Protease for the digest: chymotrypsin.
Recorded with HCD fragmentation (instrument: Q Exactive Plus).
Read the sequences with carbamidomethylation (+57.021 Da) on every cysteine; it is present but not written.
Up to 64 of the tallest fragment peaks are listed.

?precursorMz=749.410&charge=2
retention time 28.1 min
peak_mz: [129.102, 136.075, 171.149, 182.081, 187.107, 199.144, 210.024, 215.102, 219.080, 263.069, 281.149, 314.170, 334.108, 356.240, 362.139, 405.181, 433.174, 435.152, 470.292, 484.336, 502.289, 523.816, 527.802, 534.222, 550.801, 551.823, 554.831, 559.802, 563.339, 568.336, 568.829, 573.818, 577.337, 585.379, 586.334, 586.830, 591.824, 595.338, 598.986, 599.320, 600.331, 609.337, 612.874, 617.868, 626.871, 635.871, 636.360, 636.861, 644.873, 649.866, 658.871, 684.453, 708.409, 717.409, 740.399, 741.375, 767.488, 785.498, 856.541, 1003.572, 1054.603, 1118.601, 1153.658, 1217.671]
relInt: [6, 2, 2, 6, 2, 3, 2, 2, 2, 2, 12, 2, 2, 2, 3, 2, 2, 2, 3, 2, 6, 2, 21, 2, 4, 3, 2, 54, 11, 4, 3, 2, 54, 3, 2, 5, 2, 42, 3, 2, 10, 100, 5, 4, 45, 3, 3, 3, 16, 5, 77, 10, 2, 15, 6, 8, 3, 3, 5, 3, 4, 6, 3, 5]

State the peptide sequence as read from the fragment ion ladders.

The 2+ precursor ion, m/z 749.410, has neutral mass 1496.805 Da.

b series from the N-terminal end, starting value H+ (1.007):
b(n) 356.240: +355.233 = a stretch that the mass alone does not identify
b(n) 484.336: +128.096 = K
b(n) 585.379: +101.043 = T
b(n) 684.453: +99.074 = V
b(n) 785.498: +101.045 = T
b(n) 856.541: +71.043 = A
b(n) 1003.572: +147.031 = M(+15.99)
b(n) 1118.601: +115.029 = D
b(n) 1217.671: +99.070 = V
From the final b ion to the full peptide (MH+, water subtracted): 262.13 = a gap consistent with V + Y

Reading, N- to C-terminus: [355.233 Da]KTVTAM(ox)DV[262.13 Da] (unresolved stretches are given as masses).

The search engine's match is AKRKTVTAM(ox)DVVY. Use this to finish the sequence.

The gap of 355.233 is AKR, calculated 355.233.
The gap of 262.13 is VY, calculated 262.132.
Its calculated mass is 1496.802 Da, and the precursor gives 1496.805.

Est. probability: 0.99
Explained peaks:
mz,ion
182.081,y1
281.149,y2
356.240,b3
484.336,b4
585.379,b5
684.453,b6
785.498,b7
856.541,b8
1003.572,b9
502.289,b9^2
1118.601,b10
559.802,b10^2
1217.671,b11
609.337,b11^2
658.871,b12^2
767.488,b7-18
1054.603,b10-64
550.801,b10-18^2
600.331,b11-18^2
649.866,b12-18^2
717.409,prec-64^2
740.399,prec-18^2
171.149,internal VV-28
187.107,internal DV-28
199.144,internal VV
215.102,internal DV
219.080,internal AM(ox)
263.069,internal M(ox)D
314.170,internal DVV
334.108,internal AM(ox)D
362.139,internal M(ox)DV
433.174,internal AM(ox)DV
435.152,internal TAM(ox)D
136.075,imm Y